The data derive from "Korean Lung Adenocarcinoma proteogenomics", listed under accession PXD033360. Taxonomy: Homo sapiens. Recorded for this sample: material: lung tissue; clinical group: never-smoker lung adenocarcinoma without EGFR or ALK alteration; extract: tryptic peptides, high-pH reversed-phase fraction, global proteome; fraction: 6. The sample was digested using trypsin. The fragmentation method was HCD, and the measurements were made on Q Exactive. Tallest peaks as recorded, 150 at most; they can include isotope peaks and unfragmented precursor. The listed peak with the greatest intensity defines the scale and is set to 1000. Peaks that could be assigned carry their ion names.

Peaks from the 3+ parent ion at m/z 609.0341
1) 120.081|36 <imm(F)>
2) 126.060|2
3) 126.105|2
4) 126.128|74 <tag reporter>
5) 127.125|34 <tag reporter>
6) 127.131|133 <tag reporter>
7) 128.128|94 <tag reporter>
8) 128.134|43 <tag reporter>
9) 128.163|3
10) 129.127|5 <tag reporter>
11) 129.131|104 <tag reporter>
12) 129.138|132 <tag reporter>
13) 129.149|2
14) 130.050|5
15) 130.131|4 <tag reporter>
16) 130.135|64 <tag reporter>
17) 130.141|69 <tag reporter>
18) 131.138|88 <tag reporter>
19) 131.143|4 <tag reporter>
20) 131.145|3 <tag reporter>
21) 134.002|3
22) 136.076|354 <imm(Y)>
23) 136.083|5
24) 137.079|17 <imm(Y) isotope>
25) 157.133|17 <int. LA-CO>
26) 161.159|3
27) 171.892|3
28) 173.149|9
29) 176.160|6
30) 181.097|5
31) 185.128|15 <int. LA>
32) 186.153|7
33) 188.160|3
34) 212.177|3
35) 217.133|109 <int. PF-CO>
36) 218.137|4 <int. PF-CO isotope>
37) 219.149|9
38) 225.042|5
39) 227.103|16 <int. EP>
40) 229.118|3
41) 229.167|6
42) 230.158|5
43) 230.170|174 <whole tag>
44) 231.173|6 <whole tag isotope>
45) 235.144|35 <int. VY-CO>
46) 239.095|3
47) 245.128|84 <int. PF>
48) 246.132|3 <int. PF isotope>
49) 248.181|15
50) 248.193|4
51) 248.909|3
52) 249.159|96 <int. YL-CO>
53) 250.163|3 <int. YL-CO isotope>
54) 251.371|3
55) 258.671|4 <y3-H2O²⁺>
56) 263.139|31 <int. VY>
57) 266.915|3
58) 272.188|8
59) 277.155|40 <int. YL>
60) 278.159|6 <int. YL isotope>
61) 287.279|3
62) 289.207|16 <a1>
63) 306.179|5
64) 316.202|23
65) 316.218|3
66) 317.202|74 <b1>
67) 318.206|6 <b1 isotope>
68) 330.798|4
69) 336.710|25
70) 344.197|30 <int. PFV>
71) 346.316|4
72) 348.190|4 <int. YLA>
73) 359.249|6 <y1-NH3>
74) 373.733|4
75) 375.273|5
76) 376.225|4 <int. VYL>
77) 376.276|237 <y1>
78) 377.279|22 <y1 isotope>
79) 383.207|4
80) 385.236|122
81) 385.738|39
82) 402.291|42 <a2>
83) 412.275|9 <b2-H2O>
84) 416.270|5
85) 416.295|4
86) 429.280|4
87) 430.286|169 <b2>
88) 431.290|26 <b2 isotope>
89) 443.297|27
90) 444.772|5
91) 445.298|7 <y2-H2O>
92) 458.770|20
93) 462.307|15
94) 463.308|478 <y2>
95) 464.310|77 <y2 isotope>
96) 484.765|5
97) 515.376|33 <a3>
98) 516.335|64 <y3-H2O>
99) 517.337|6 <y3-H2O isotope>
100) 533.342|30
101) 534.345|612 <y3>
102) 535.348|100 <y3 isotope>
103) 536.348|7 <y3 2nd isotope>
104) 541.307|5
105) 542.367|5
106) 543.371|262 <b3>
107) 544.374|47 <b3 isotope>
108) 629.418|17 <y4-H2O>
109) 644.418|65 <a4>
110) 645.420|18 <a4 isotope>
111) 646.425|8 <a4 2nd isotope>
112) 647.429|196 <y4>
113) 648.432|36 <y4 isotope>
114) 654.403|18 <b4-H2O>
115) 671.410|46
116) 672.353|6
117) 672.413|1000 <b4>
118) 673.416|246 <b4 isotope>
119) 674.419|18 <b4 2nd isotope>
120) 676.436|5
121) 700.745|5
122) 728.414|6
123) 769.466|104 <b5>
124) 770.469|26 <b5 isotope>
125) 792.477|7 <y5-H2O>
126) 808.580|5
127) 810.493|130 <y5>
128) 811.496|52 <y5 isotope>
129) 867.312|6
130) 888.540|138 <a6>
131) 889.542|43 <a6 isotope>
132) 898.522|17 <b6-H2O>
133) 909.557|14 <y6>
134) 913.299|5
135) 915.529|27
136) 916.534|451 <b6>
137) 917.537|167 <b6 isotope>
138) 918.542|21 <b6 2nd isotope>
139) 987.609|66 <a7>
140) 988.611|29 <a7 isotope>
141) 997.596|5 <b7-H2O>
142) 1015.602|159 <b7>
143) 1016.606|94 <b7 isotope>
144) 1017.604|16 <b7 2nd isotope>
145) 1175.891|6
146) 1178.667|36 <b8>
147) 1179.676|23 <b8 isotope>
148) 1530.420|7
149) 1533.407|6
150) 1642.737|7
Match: (+229.16)-SLLEPFVYLASK(+229.16)
Match confidence: 0.99
PTMs: a TMT 6/10/11-plex tag on the N-terminus and a TMT 6/10/11-plex tag on K12
Chemical formula: C82[13C]8H143N15[15N]2O22
Precursor mass error: +0.1 ppm
Intensity explained: 92%
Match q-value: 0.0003
Protein: NF-kappa-B inhibitor-interacting Ras-like protein 2 (NKIRAS2, Q9NYR9)
Taxon: Homo sapiens
Neutral mass: 1824.080 Da